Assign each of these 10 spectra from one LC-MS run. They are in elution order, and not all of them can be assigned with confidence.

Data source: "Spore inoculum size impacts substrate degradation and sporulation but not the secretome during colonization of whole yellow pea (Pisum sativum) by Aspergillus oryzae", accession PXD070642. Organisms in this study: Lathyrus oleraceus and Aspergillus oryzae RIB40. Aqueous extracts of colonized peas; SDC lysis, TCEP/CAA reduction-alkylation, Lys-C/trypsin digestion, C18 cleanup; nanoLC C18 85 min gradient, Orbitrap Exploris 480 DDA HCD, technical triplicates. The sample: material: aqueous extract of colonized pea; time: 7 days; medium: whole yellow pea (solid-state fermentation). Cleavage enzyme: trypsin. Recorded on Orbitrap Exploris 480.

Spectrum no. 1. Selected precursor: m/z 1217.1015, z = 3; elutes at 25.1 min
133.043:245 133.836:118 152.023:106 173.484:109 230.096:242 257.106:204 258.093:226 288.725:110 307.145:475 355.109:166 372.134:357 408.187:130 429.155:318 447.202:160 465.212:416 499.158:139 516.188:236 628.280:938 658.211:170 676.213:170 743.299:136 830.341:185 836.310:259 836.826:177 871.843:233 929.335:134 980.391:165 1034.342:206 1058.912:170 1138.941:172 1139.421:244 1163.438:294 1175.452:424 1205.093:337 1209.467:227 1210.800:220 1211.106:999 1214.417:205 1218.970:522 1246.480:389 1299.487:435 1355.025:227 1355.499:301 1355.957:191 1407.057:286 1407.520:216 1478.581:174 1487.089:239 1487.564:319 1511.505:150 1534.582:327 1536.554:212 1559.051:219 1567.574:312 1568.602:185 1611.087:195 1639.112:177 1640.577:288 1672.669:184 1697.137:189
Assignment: C[Carbamidomethyl]PNGSC[Carbamidomethyl]C[Carbamidomethyl]SQ[Deamidated]YGTC[Carbamidomethyl]GTTDAHC[Carbamidomethyl]QAGC[Carbamidomethyl]QSDYGTC[Carbamidomethyl]K - likely; C[Carbamidomethyl]PNGSC[Carbamidomethyl]C[Carbamidomethyl]SQYGTC[Carbamidomethyl]GTTDAHC[Carbamidomethyl]QAGC[Carbamidomethyl]QSDYGTC[Carbamidomethyl]K at M+1 - long shot
Peak labels under the best match: 133.043: a1+, 230.096: a2+, 258.093: b2+, 307.145: y2+, 355.109: b3-NH3+, 372.134: b3+, 408.187: y3+, 429.155: b4+, 447.202: y4-H2O+, 465.212: y4+, 499.158: b5-NH3+, 516.188: b5+, 628.280: y5+, 658.211: b6-H2O+, 676.213: b6+, 743.299: y6+, 830.341: y7+, 836.310: y14++, 871.843: y15++, 929.335: y16++, 1058.912: y19++, 1138.941: y20++, 1175.452: y10+, 1209.467: y22-NH3++, 1211.106: precursor-H2O+++, 1246.480: y11+, 1299.487: y23++, 1355.025: y24-H2O++, 1355.499: y24-NH3++, 1407.520: y25++, 1487.564: y26++, 1511.505: b27++, 1534.582: y13+, 1559.051: y27-NH3++, 1567.574: y27++, 1611.087: y28++

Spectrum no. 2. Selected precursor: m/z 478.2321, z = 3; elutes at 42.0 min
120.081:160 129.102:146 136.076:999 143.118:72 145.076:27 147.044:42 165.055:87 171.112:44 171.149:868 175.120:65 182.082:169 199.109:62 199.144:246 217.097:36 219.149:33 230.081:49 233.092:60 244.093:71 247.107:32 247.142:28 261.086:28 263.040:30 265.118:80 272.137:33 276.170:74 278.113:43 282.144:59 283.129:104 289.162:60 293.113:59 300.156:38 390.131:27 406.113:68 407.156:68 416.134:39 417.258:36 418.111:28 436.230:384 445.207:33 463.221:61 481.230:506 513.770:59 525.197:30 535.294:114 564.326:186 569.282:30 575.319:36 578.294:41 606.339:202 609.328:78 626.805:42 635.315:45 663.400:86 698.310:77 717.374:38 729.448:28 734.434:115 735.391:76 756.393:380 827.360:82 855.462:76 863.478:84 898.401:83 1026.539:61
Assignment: YNEYEAVFNRK - near certain
Modifications: none; Molecular formula: C65H93N17O20; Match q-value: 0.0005
Peak labels: 120.081: imm. F, 129.102: y1-H2O+, 136.076: imm. Y, 261.086: b2-NH3+, 278.113: b2+, 282.144: EAV-H2O internal, 300.156: EAV internal, 390.131: b3-NH3+, 407.156: b3+, 417.258: y3+, 463.221: YEAV internal, 513.770: y8++, 564.326: y4+, 569.282: y9-H2O++, 578.294: y9++, 626.805: y10-NH3++, 635.315: y10++, 663.400: y5+, 734.434: y6+, 863.478: y7+, 1026.539: y8+

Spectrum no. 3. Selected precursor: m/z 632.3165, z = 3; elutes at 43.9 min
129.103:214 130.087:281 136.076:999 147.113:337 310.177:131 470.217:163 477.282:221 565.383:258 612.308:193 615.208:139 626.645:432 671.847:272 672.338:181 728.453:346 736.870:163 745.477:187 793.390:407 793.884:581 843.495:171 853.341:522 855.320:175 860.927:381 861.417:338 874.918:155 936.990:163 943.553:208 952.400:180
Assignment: VLRPVYNTVYDENYK + a sodium ion in place of a proton (+21.982 Da) (site open) - very likely
Peak labels: 129.103: y1-H2O+, 130.087: y1-NH3+, 136.076: imm. Y, 147.113: y1+, 310.177: y2+, 565.383: b5+, 626.645: precursor-NH3+++, 671.847: b11++, 728.453: b6+, 793.390: b13++, 853.341: y6+, 874.918: b14++, 943.553: b8+, 952.400: y7+

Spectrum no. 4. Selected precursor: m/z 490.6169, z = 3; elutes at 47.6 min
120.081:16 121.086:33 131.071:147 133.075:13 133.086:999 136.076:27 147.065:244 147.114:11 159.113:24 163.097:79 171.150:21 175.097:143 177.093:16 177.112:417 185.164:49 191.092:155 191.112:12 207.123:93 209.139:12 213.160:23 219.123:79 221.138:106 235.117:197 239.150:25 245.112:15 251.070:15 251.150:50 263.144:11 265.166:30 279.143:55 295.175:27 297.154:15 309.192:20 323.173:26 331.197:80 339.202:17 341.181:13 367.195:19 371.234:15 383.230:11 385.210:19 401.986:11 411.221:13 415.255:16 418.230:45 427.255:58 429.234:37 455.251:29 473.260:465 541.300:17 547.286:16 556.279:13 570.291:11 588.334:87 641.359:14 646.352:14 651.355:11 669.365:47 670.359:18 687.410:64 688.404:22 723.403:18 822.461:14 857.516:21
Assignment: LVEGAAAGIVVASPSK at M+1 - very likely
Modifications: none; Molecular formula: C65H113N17O21; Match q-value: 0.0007
Peak labels: 147.114: y1+, 185.164: a2+, 213.160: b2+, 331.197: y3+, 418.230: y4+, 541.300: b6+, 588.334: y6+, 641.359: a8+, 651.355: b8-H2O+, 669.365: b8+, 687.410: y7+, 857.516: y9+

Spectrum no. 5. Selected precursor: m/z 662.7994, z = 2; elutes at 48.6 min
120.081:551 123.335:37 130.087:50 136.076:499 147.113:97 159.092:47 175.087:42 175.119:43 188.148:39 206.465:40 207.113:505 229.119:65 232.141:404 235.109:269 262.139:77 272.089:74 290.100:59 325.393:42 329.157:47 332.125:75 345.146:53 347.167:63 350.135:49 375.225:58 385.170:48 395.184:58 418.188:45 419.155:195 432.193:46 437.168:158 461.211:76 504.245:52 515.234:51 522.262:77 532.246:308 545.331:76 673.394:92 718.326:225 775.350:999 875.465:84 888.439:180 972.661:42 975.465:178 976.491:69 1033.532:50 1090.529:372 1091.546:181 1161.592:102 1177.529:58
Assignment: FSDSIGWANN[Deamidated]GR - near certain
Modifications: deamidation on N10; Molecular formula: C57H81N17O20; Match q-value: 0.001
Peak labels: 120.081: imm. F, 159.092: imm. W, 175.119: y1+, 207.113: a2+, 232.141: y2+, 235.109: b2+, 272.089: SDS-H2O internal, 290.100: SDS internal, 329.157: y3-H2O+, 332.125: b3-H2O+, 347.167: y3+, 350.135: b3+, 419.155: b4-H2O+, 437.168: b4+, 461.211: y4+, 532.246: y5+, 718.326: y6+, 775.350: y7+, 888.439: y8+, 975.465: y9+, 1177.529: y11+

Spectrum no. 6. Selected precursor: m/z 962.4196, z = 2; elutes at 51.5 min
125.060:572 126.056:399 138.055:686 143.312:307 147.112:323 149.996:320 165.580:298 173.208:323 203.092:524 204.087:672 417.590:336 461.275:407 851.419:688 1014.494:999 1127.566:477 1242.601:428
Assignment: STSGSM[Oxidation]DDLYNM[Dioxidation]INTVK - toss-up
Peak labels: 147.112: y1+, 461.275: y4+, 851.419: y7+, 1014.494: y8+, 1127.566: y9+, 1242.601: y10+

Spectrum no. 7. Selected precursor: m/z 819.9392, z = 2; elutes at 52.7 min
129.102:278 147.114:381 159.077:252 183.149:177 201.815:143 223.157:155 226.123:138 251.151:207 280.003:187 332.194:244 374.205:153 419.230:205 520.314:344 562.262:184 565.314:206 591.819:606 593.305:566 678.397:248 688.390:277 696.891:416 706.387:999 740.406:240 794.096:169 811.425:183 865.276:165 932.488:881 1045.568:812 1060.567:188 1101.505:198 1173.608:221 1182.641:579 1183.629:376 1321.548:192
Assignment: SASPIHLLPMTASGQK at M+1 - near certain
Modifications: none; Molecular formula: C71H120N20O22S; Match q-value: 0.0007
Peak labels: 129.102: y1-H2O+, 147.114: y1+, 159.077: b2+, 223.157: IH-CO internal, 251.151: IH internal, 332.194: y3+, 419.230: y4+, 565.314: a6+, 591.819: y11++, 593.305: b6+, 678.397: a7+, 688.390: b7-H2O+, 696.891: y13++, 706.387: b7+, 740.406: y14++, 932.488: y9+, 1045.568: y10+, 1182.641: y11+

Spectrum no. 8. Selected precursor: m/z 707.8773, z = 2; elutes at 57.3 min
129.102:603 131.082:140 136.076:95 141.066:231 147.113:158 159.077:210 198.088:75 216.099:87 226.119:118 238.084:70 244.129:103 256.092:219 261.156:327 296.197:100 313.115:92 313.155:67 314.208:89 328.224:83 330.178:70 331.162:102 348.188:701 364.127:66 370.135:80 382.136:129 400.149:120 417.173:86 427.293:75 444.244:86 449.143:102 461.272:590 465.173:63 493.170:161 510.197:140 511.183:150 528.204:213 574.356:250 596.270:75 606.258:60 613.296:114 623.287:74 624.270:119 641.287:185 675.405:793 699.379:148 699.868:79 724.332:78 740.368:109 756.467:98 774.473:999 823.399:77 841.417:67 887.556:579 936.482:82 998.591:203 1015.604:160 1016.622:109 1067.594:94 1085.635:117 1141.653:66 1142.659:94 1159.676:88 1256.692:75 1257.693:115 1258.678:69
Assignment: GTD[Dehydrated]GSQIVTILSNK - very likely
Modifications: dehydration on D3; Molecular formula: C60H103N17O22; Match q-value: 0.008
Peak labels: 129.102: y1-H2O+, 131.082: a2+, 141.066: b2-H2O+, 147.113: y1+, 159.077: b2+, 198.088: SQ-H2O internal, 216.099: SQ internal, 238.084: b3-H2O+, 244.129: y2-NH3+, 256.092: b3+, 261.156: y2+, 296.197: IVT-H2O internal, 313.115: b4+, 314.208: IVT internal, 328.224: TIL internal, 330.178: y3-H2O+, 331.162: y3-NH3+, 348.188: y3+, 370.135: D[Dehydrated]GSQ internal, 382.136: b5-H2O+, 400.149: b5+, 427.293: IVTI internal, 444.244: y4-NH3+, 461.272: y4+, 510.197: b6-H2O+, 511.183: b6-NH3+, 528.204: b6+, 574.356: y5+, 613.296: a7+, 623.287: b7-H2O+, 624.270: b7-NH3+, 641.287: b7+, 675.405: y6+, 699.379: precursor-NH3++, 740.368: b8+, 756.467: y7-H2O+, 774.473: y7+, 823.399: b9-H2O+, 841.417: b9+, 887.556: y8+, 936.482: b10-H2O+, 998.591: y9-NH3+, 1015.604: y9+, 1067.594: b11+, 1085.635: y10-NH3+, 1141.653: y11-H2O+, 1142.659: y11-NH3+, 1159.676: y11+, 1256.692: y12+, 1257.693: y12+ M+1

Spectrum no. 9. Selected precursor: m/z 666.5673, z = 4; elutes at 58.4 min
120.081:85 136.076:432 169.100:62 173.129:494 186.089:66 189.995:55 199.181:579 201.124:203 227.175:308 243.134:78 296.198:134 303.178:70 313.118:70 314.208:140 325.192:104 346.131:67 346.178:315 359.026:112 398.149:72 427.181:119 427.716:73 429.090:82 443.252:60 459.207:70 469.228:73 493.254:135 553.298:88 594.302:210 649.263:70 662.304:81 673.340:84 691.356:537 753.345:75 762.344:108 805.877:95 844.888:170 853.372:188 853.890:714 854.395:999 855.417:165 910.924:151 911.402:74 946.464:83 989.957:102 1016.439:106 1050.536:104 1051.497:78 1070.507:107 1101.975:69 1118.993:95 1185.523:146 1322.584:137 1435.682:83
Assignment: LLSLEESANPSSLHDTDYPTW[Trp->Kynurenin]QR - very likely
Modifications: oxidation to kynurenine on W21; Molecular formula: C115H175N31O42; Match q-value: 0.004
Peak labels: 136.076: imm. Y, 173.129: LS-CO internal, 186.089: AN internal, 199.181: a2+, 201.124: LS internal, 227.175: b2+, 243.134: LE internal, 296.198: b3-H2O+, 303.178: y2+, 314.208: b3+, 346.178: y5++, 427.716: y6++, 443.252: LSLE internal, 493.254: y3+, 594.302: y4+, 662.304: precursor-NH3++++, 673.340: y5-H2O+, 691.356: y5+, 753.345: y12-NH3++, 844.888: y14-H2O++, 853.890: y14++, 854.395: y14++ M+1, 910.924: y15++, 989.957: y17++, 1070.507: y8+, 1118.993: y19++, 1185.523: y9+, 1322.584: y10+, 1435.682: y11+

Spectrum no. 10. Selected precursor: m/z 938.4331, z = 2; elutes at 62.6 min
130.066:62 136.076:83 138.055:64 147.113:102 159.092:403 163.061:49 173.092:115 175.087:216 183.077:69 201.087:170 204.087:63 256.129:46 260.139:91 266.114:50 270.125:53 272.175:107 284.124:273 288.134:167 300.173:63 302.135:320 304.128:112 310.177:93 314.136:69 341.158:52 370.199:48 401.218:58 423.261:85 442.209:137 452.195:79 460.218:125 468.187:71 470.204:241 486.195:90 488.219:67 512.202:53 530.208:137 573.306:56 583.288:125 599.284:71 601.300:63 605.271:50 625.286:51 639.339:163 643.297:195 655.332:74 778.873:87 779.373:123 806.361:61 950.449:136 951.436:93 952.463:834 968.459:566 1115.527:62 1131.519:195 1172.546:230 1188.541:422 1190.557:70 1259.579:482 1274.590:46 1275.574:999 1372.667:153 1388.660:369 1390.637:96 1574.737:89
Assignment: EATWLSGYP[Oxidation]TDSELYK - likely
Peak labels: 136.076: imm. Y, 147.113: y1+, 159.092: imm. W, 173.092: a2+, 183.077: b2-H2O+, 201.087: b2+, 260.139: TW-CO internal, 270.125: TW-H2O internal, 272.175: WL-CO internal, 284.124: b3-H2O+, 288.134: TW internal, 300.173: WL internal, 302.135: b3+, 310.177: y2+, 401.218: TWL internal, 423.261: y3+, 460.218: a4+, 470.204: b4-H2O+, 488.219: b4+, 573.306: a5+, 583.288: b5-H2O+, 601.300: b5+, 639.339: y5+, 778.873: y13-H2O++, 779.373: y13-H2O++ M+1, 950.449: y8-H2O+, 951.436: y8-NH3+, 968.459: y8+, 1131.519: y9+, 1188.541: y10+, 1275.574: y11+, 1388.660: y12+, 1574.737: y13+